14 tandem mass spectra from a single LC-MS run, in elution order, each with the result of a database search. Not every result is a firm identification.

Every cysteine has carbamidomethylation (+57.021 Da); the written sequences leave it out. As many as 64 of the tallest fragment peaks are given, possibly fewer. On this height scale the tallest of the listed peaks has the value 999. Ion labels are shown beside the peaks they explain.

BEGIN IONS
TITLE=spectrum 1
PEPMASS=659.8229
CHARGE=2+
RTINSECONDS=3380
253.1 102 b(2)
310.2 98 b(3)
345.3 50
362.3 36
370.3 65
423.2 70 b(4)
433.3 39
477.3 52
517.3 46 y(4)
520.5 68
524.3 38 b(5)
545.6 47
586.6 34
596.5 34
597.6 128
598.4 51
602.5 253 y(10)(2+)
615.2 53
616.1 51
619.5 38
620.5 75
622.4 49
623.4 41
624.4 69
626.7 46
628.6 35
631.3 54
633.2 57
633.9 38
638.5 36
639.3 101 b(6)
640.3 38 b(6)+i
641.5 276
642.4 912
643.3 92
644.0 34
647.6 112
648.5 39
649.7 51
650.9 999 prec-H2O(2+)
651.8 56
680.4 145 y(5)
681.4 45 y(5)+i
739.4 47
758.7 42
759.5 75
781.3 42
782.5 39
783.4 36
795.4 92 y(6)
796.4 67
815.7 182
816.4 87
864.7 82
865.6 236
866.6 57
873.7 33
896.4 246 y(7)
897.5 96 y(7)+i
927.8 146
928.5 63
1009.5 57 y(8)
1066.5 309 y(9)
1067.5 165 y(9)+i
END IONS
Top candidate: DHGLTDYQTIR [near certain, 99%]

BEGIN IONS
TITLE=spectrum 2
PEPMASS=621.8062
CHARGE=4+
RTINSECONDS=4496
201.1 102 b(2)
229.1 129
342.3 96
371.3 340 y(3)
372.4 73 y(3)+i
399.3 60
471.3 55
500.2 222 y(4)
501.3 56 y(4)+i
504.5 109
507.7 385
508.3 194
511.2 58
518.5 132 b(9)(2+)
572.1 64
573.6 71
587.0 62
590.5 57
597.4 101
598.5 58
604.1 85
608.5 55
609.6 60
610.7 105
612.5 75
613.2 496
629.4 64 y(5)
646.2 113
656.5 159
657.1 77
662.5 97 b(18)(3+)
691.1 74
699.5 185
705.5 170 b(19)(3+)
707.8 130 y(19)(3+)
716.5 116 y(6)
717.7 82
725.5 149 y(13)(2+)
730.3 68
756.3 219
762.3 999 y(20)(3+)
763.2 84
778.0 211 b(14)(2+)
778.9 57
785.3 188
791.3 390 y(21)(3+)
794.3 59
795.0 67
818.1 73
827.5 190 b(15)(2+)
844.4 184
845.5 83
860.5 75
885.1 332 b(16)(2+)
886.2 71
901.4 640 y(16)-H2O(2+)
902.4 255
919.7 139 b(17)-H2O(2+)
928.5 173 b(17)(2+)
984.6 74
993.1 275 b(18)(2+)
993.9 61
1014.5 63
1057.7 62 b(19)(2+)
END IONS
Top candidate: LSYSVDRDVPDHAVVDSEEPVR [very likely, 90%]

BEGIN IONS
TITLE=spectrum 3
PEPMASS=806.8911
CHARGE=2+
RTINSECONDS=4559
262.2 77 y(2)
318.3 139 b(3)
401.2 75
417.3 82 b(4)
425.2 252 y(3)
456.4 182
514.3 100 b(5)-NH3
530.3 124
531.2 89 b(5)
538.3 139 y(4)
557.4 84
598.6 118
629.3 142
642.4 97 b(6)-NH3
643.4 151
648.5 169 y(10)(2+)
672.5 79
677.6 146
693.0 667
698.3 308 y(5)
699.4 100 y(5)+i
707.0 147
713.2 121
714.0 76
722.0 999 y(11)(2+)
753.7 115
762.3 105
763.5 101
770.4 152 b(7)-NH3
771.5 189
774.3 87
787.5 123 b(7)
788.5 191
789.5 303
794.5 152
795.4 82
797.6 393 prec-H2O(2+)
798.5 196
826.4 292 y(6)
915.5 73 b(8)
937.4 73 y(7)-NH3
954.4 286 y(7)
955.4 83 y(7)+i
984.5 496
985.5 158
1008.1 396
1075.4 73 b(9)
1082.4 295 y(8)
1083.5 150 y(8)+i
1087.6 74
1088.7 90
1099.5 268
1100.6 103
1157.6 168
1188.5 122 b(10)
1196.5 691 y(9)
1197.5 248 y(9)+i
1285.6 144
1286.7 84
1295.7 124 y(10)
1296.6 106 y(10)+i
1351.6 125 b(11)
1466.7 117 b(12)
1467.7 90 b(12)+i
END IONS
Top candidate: GIFVNQQQCLYDK [near certain, 99%]

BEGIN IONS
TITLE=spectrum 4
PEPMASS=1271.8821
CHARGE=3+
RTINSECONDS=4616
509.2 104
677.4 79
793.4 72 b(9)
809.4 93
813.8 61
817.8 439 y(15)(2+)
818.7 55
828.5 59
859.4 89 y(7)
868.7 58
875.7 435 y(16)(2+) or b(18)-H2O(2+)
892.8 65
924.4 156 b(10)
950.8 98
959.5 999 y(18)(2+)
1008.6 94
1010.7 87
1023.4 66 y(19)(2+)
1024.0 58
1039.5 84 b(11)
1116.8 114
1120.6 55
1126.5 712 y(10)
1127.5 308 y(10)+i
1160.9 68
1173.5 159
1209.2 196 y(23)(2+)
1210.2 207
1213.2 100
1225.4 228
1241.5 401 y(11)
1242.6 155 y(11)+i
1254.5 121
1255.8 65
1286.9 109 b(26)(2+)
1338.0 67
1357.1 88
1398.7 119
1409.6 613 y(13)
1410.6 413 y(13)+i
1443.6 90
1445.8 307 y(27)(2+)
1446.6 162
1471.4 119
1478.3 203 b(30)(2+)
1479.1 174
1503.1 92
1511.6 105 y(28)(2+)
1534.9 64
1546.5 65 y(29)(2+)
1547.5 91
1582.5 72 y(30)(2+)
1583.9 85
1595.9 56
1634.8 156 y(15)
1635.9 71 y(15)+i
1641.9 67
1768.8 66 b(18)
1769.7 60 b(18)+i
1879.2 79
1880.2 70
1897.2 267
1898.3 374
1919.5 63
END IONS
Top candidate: AAPPADQAAMDTQEGEGQQPADPQPADPAVEEQGMEH [very likely, 90%]

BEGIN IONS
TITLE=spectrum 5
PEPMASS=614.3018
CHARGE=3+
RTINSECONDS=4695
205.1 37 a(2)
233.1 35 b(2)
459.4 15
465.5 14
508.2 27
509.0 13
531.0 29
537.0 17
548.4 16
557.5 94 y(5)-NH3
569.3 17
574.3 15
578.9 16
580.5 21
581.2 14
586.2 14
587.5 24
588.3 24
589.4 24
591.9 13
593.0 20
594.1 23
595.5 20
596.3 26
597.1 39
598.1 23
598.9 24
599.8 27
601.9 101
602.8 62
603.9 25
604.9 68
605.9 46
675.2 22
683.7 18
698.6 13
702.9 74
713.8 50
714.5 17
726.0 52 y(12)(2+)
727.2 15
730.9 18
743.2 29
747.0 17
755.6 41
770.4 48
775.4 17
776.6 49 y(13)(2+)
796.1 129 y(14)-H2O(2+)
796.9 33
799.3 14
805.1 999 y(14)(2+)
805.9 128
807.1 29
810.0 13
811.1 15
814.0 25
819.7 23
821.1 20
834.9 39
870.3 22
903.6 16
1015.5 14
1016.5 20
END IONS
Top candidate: TMGTCFVDINKQDLAK [near certain, 99%]

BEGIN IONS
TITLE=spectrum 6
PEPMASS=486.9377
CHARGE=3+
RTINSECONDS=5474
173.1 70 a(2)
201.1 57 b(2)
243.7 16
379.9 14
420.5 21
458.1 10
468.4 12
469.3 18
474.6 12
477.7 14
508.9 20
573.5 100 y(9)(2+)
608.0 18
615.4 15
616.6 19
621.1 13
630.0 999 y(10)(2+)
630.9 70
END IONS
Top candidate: SLLECLKEPTLR [very likely, 90%]

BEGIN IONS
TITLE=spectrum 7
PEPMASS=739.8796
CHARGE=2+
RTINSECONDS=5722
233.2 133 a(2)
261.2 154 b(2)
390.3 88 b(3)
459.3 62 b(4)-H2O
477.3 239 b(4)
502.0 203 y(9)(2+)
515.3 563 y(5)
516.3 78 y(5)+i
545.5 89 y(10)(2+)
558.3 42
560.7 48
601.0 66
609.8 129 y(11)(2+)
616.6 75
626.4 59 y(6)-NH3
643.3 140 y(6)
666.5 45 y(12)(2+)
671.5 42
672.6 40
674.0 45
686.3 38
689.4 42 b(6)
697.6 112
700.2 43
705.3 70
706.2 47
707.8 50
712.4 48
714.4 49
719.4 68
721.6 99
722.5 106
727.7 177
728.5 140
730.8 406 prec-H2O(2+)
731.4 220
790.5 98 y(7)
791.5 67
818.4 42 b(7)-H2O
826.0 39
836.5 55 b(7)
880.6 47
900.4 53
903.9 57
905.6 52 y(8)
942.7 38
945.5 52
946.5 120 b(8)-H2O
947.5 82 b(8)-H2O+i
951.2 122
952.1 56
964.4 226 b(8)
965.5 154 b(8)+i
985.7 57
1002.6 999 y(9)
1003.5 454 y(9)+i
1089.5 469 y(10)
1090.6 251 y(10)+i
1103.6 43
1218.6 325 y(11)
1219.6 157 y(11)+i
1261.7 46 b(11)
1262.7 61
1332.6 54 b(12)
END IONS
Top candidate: FLESPDFQPSLAK [near certain, 99%]

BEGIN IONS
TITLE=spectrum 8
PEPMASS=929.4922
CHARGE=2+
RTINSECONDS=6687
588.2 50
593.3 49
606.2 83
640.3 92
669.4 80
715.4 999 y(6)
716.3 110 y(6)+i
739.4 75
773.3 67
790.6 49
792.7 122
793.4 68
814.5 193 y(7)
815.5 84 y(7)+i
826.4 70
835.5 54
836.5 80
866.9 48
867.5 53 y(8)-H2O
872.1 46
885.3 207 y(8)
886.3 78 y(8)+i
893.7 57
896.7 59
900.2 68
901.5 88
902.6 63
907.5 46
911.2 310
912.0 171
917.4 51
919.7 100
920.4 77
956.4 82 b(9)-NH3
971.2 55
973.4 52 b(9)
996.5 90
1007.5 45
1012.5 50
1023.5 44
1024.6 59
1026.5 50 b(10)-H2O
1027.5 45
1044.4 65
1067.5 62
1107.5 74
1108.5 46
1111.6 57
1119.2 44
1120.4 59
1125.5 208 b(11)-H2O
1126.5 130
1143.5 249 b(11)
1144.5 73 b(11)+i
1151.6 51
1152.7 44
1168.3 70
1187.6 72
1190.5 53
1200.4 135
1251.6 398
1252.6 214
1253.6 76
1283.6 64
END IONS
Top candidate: LTTLAMNDLAVPIDQSR [toss-up, 60%]

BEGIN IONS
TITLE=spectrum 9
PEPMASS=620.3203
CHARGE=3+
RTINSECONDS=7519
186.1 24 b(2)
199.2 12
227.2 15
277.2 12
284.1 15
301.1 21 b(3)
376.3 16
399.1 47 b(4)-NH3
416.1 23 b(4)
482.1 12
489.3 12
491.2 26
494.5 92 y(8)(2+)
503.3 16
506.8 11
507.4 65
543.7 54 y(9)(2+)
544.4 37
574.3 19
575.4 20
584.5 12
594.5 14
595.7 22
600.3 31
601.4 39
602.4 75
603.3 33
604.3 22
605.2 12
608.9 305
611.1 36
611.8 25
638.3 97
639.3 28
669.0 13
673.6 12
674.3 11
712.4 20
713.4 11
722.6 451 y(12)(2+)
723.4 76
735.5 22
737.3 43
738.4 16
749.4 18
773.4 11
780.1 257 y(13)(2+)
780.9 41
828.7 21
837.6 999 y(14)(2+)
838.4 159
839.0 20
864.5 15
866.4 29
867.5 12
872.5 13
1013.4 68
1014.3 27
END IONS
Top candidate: GQDDPLFVFQHSSLLR [near certain, 99%]

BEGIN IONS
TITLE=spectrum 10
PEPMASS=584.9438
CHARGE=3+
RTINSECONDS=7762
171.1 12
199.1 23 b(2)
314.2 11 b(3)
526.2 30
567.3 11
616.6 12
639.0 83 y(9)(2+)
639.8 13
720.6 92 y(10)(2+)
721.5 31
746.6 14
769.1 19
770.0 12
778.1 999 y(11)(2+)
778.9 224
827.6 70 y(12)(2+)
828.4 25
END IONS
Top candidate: VVDYPDHFWFWNK [very likely, 90%]

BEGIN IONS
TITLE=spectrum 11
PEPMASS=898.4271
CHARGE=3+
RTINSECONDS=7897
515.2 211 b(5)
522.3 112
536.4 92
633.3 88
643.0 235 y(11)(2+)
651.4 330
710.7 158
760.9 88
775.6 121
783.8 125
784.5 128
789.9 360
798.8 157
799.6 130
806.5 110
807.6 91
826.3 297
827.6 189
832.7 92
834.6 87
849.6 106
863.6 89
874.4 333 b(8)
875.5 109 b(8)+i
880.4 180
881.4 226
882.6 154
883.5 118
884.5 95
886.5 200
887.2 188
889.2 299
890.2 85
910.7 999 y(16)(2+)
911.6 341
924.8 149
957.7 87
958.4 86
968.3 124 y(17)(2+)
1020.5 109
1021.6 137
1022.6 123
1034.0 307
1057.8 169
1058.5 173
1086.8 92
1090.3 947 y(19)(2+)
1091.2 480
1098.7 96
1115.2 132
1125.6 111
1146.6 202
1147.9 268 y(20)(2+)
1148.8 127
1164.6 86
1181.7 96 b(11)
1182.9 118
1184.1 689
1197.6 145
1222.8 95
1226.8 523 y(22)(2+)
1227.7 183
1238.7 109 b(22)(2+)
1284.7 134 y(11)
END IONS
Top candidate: LQSADPFDPPLIDPNYLDHPDDAK [very likely, 90%]

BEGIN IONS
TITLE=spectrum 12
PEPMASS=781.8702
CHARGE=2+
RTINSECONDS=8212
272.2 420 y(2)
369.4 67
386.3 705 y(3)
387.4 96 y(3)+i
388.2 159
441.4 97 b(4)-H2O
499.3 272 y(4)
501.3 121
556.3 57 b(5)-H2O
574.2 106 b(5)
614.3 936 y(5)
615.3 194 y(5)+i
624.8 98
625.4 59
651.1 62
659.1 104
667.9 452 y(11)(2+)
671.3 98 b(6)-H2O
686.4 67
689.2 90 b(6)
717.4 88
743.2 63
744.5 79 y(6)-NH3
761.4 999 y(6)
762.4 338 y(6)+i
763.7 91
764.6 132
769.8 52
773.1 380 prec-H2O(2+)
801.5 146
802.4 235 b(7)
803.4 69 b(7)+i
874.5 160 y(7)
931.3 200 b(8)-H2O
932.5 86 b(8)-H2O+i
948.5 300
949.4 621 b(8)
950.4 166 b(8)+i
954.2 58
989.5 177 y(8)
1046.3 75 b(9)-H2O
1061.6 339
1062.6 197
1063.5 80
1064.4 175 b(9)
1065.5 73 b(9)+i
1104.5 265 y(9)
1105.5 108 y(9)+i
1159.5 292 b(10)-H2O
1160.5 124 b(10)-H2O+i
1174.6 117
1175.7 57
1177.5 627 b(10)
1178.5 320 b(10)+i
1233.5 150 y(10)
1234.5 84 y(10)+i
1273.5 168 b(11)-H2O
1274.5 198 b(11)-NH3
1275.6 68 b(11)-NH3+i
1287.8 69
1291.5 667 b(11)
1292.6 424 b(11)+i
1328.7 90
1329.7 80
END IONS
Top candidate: DLTEDDLFDLNPR [near certain, 99%]

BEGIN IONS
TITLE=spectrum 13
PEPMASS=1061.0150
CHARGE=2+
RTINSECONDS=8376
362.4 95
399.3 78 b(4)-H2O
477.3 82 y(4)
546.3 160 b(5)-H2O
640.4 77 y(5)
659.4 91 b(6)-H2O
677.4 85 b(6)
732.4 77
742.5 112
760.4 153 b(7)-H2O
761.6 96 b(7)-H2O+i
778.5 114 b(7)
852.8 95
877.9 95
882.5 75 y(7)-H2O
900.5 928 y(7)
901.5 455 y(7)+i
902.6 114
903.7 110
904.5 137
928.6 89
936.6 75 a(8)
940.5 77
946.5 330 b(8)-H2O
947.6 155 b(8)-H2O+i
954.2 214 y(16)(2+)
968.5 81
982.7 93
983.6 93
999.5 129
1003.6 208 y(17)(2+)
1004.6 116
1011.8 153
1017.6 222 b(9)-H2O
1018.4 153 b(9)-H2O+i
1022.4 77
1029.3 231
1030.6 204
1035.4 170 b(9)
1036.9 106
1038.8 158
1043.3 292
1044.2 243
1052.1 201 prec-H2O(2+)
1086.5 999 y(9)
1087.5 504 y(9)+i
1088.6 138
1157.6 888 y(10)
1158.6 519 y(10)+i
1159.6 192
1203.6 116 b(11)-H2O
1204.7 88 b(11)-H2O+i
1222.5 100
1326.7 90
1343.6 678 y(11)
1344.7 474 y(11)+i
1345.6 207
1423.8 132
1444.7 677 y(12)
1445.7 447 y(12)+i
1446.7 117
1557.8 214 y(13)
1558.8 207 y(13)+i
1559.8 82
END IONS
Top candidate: DVTTFLTWAGEPYYDSKK [near certain, 99%]

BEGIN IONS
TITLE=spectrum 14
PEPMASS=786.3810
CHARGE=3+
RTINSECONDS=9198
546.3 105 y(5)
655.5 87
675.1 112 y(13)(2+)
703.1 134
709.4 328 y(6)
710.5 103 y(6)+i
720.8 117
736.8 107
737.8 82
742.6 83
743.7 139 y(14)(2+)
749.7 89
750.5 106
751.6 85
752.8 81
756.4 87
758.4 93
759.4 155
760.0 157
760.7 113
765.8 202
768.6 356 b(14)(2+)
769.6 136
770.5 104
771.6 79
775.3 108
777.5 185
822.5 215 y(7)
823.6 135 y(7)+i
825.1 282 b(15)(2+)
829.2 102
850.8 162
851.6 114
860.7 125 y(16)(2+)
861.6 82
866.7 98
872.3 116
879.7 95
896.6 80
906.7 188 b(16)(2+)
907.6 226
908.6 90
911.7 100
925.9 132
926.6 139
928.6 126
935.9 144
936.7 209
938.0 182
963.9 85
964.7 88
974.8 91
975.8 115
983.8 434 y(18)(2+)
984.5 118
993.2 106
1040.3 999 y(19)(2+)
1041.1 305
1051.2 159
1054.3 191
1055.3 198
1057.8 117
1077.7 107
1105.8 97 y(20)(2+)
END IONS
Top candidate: FMIDMFSHPGTASLLYVNDAK [near certain, 99%]

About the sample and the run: The sample material stems from Magallana gigas. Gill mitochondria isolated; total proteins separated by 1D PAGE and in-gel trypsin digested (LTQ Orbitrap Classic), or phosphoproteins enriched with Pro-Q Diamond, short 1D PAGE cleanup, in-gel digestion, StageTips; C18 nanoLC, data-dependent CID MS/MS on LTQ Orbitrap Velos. Sample details: material: gill mitochondria; extract: phosphoprotein-enriched mitochondrial proteins. Proteins were subjected to digestion with trypsin. The method of fragmentation was CID. Expect fragment mass errors of up to 0.5 m/z.